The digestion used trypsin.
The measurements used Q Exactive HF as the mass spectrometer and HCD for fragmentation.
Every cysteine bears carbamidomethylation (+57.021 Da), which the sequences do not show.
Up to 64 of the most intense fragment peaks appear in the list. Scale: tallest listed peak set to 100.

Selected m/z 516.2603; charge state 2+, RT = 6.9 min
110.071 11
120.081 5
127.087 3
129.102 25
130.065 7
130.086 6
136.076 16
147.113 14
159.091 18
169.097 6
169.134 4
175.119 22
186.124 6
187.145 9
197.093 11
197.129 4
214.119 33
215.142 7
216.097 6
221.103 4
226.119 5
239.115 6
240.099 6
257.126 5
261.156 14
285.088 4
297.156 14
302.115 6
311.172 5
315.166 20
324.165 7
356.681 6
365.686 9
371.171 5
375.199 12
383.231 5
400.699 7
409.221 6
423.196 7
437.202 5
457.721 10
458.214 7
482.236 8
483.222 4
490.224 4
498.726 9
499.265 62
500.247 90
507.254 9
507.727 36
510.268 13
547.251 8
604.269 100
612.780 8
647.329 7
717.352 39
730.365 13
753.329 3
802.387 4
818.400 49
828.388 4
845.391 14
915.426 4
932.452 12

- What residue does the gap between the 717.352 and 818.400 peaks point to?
  For a gap of 101.048, the match is threonine (T), with residue mass 101.048.

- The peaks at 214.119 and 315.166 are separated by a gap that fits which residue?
  Gap of 101.047 observed, consistent with residue mass 101.048 for threonine (T).

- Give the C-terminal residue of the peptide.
  R = arginine.

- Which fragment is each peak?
  175.119 is y1; 186.124 is a2; 197.093 is b2-17; 214.119 is b2; 216.097 is int. NT; 297.156 is b3-18; 315.166 is b3; 375.199 is y3; 400.699 is y8-18^2; 457.721 is y9-18^2; 458.214 is y9-17^2; 490.224 is y4; 507.254 is p-18^2; 547.251 is y5; 604.269 is y6; 717.352 is y7; 818.400 is y8; 932.452 is y9

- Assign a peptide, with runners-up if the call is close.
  {"VNTLGGDAER": "near certain, 99%"}

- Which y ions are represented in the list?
  y1, y3, y4, y5, y6, y7, y8 and y9.